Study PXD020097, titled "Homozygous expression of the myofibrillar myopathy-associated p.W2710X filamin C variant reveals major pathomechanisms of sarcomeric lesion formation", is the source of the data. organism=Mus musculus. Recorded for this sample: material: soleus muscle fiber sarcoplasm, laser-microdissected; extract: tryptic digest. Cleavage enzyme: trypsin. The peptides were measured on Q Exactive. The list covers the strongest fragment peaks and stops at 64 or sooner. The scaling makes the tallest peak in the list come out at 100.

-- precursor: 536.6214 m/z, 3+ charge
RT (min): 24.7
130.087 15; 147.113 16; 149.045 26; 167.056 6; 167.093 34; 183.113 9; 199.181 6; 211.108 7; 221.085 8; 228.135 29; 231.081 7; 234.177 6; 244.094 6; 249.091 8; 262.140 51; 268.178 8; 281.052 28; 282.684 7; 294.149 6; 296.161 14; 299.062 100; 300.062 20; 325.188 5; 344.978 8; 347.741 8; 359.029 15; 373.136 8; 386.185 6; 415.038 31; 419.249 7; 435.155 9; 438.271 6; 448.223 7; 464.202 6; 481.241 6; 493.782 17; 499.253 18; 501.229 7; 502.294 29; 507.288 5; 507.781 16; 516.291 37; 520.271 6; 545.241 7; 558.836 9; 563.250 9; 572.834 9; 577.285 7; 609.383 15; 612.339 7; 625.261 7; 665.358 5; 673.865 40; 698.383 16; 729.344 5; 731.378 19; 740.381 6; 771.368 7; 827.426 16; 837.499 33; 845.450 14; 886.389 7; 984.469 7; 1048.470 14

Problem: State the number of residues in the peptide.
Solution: Length: 13 residues.

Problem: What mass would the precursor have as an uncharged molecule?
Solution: Neutral mass = 3 × (m/z − 1.00728) = 1606.842 Da.

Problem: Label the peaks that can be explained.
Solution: 147.113 y1 +K; 262.140 y2 +D; 464.202 y4 +SD; 577.285 y5 +L; 771.368 y6 +H[Carbamidomethyl]; 386.185 y6++; 886.389 y7 +D; 609.383 b5; 837.499 b7 +ID; 419.249 b7++; 516.291 b8++ +H[Carbamidomethyl]; 572.834 b9++ +L; 673.865 b11++ +SD; 731.378 b12++ +D; 130.087 y1-NH3; 268.178 b2-NH3; 507.288 b8-H2O++; 507.781 b8-NH3++; 665.358 b11-NH3++; 325.188 PLN internal; 438.271 PLNI internal

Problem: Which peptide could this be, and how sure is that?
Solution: {"RKPLNIDH[Carbamidomethyl]LSDDK": 0.90}